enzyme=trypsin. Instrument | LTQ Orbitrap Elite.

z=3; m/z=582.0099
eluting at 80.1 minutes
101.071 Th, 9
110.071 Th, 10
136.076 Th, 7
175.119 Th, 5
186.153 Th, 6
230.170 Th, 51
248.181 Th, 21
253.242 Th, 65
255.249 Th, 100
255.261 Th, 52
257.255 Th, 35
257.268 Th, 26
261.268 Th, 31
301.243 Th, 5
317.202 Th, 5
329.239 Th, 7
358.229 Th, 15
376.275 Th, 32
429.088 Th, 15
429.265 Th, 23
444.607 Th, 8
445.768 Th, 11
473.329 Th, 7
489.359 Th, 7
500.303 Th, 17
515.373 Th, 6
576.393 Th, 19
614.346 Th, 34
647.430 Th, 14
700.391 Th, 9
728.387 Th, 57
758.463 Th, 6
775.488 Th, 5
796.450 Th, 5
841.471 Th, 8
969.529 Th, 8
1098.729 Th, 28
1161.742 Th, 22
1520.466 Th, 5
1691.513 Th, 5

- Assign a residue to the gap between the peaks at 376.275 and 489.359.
  The separation is 113.084, consistent with leucine or isoleucine (L/I) at residue mass 113.084.

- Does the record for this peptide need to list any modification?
  Yep: a TMT 6/10/11-plex tag on the N-terminus and a TMT 6/10/11-plex tag on K12.

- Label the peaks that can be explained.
  y1 376.275; y2 489.359; y3 576.393; y4 647.430; y5 775.488; b1 358.229; b2 429.265; b3 500.303; b4 614.346; b5 728.387; b6 841.471; b7 969.529; y5-NH3 758.463; a5 700.391; Q immonium 101.071; cleaved tag 230.170

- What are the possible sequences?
  [+229.1629]-QAANNLQQASLK[+229.1629] - secure, 99%

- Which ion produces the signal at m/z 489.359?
  m/z 489.359 is labelled y2, which refers to the last 2 residues (LK), charge 1+.